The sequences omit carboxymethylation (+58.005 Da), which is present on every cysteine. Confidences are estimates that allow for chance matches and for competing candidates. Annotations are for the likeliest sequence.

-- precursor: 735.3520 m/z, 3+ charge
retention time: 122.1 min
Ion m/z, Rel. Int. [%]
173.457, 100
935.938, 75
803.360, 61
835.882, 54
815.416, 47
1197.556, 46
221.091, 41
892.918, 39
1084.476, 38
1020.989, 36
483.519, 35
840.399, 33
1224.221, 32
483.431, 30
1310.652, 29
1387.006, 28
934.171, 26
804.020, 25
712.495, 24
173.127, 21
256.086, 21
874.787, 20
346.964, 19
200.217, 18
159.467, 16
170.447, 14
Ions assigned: 840.40 y7 | 1084.48 y9 | 1197.56 y10 | 1310.65 y11 | 835.88 y14^2 | 935.94 y16^2 | 1020.99 y18^2 | 221.09 b2
Best hit: YGISLCQAILDETKGDYEK (90%)
Mods: only the fixed ones; Elemental formula: C96H150N22O35S; Precursor error: -0.6 ppm; Source protein: Annexin A1 (Anxa1, P10107); Residues: 319-337; Species: Mus musculus; Measured neutral mass: 2203.034 Da

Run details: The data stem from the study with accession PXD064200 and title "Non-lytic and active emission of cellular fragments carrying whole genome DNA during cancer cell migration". The sample analysed here came from Mus musculus. The peptides result from digestion with trypsin. Note that the instrument was Orbitrap Fusion.